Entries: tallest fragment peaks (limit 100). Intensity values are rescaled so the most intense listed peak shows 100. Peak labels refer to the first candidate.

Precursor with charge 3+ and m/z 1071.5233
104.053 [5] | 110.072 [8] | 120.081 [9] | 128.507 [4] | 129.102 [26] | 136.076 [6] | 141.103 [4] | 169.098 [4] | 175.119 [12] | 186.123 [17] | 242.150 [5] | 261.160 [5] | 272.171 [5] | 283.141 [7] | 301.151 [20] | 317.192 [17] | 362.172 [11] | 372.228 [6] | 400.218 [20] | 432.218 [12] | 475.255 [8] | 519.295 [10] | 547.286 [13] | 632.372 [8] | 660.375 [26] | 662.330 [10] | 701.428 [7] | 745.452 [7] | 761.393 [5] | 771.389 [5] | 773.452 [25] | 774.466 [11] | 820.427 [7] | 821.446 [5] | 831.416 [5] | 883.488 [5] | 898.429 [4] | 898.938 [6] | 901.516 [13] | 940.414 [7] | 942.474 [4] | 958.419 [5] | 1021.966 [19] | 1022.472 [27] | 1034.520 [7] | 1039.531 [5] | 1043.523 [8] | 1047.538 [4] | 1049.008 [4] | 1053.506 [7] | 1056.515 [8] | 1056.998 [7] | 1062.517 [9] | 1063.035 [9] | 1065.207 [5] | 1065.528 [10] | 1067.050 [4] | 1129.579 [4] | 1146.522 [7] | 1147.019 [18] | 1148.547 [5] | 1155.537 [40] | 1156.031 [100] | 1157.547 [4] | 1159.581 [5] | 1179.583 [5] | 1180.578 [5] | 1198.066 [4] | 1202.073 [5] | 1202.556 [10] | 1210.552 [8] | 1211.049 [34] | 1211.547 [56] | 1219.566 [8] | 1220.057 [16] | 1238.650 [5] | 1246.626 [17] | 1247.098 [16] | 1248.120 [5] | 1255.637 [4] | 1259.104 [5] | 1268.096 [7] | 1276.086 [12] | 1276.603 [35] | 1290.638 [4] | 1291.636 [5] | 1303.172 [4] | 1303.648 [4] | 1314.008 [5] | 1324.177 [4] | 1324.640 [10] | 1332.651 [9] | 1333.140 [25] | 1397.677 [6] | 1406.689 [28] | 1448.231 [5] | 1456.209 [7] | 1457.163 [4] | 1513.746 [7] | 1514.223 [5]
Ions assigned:
mz,ion
104.053,immonium M
110.072,immonium H
120.081,immonium F
169.098,b2-17
175.119,y1
186.123,b2
283.141,b3-18
301.151,b3
317.192,y3
362.172,int(DVF)
400.218,b4
432.218,y4
475.255,int(DVFL)
519.295,a5
547.286,b5
632.372,a6
660.375,b6
662.330,y6
761.393,y7
773.452,b7
883.488,b8-18
901.516,b8
1065.528,parent-18^3
1211.547,y22-18^2
1219.566,y11-18
1268.096,y23-18^2
1324.640,y24-18^2
1332.651,y12-18
1333.140,b24-17^2
1448.231,y26-17^2
1514.223,y27^2
Plausible peptides:
1. GKDVFLIQPTCPPTNHNIMELCVMVDAAR 90%
Modified residues: none; Monoisotopic mass: 3211.5651 Da; Intensity explained: 36%; Bonds covered: 12 of 28; Protein: Ribose-phosphate pyrophosphokinase (prs, B2UL20); Protein positions: 47-75; Species: Akkermansia muciniphila; Measured neutral mass: 3211.548 Da; Residues the ladder does not order: G1-K2, P9-C22, M24-V25

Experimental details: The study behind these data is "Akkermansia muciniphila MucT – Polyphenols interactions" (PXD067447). The sample was sourced from Akkermansia muciniphila ATCC BAA-835. Experimental condition: strain: MucT (ATCC BAA-835); material: cells; medium: basal medium; treatment: vehicle control; time: 12 h. enzyme=trypsin. Setup: Orbitrap Exploris 480, HCD.